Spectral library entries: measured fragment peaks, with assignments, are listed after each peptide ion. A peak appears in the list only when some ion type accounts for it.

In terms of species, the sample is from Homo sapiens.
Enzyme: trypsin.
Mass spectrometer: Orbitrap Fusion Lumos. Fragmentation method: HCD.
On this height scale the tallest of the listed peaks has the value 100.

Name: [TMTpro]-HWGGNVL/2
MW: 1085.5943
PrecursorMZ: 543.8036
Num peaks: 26
159.091 21 immonium W
172.071 2 GN internal
186.123 4 NV-CO internal
214.118 2 NV internal
229.093 3 GGN internal
231.170 3 y2
244.108 2 WG internal
271.140 1 GNV internal
301.129 2 WGG internal
305.214 2 tag ion
328.161 2 GGNV internal
371.701 43 b4²⁺
414.279 12 a1
415.172 5 WGGN internal
419.717 2 b5-H2O²⁺
420.210 2 b5-NH3²⁺
428.723 100 b5²⁺
442.273 63 b1
478.257 10 b6²⁺
535.291 2 p-NH3²⁺
600.358 4 a2
628.353 7 b2
685.374 5 b3
742.395 6 b4
828.443 3 a5
856.438 14 b5
Assignment confidence: very strong

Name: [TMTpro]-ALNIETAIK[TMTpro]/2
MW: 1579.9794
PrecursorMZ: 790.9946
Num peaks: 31
200.139 5 LN-CO internal
228.134 10 LN internal
305.214 32 tag ion
348.256 29 a1
376.251 90 b1
451.320 89 y1
461.341 8 a2
489.335 44 b2
564.404 36 y2
575.384 13 a3
603.378 100 b3
635.440 33 y3
688.467 21 a4
716.462 45 b4
736.488 39 y4
817.509 9 a5
828.477 4 b5-NH3
845.504 60 b5
847.518 7 y5-H2O
865.530 29 y5
918.556 4 a6
928.540 13 b6-H2O
946.552 43 b6
978.614 15 y6
989.594 6 a7
999.577 23 b7-H2O
1000.565 5 b7-NH3
1017.588 45 b7
1092.656 17 y7
1130.671 22 b8
1205.740 11 y8
Assignment confidence: very strong

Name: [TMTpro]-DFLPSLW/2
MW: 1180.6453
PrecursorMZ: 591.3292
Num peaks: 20
120.080 47 immonium F
159.091 11 immonium W
167.081 23 PS-H2O internal
185.091 12 PS internal
201.123 5 SL internal
205.096 31 y1
280.165 10 LPS-H2O internal
298.175 6 LPS internal
305.214 16 tag ion
318.181 11 y2
420.241 35 b1
502.267 5 y4
539.314 9 a2
567.309 66 b2
652.397 14 a3
680.393 100 b3
777.445 7 b4
836.481 10 a5
846.467 34 b5-H2O
864.479 20 b5
Assignment confidence: very strong